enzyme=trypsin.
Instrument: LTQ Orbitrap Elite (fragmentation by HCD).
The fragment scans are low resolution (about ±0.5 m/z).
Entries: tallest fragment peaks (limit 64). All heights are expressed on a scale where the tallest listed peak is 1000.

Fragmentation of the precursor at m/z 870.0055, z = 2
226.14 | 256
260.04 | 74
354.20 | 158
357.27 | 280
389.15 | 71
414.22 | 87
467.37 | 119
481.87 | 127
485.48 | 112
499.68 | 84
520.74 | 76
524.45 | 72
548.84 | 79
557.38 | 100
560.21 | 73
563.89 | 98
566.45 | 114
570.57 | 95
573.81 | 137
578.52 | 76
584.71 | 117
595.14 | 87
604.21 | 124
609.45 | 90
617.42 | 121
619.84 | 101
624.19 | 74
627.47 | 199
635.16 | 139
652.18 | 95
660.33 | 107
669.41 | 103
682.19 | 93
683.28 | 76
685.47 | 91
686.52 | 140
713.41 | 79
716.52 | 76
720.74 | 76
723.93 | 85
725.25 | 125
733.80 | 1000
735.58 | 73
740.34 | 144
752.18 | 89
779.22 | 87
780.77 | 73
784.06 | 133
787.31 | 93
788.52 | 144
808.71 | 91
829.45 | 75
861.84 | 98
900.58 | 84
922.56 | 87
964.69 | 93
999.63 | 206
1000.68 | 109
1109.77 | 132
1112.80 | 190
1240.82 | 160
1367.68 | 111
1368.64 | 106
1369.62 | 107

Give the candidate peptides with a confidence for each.
1) SADPKQIVLTSNKPLK [99%]

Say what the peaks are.
y(2): 260.04
y(3): 357.27
y(4)-18: 467.37
y(4): 485.48
b(6)-18: 609.45
b(6): 627.47
y(6)-17: 669.41
y(6): 686.52
y(13)^2+: 733.80
b(7): 740.34
y(7): 787.31
y(8): 900.58
y(9): 999.63
y(9) isotope: 1000.68
y(10): 1112.80
y(11): 1240.82

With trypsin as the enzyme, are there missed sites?
1 altogether: after K5.

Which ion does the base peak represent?
Peak m/z 733.80 -> y(13)^2+: the last 13 residues (PKQIVLTSNKPLK), charge 2+.

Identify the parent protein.
SLH domain-containing protein (Ccel_3398, B8I1Q1, Ruminiclostridium cellulolyticum), residues 432 to 447.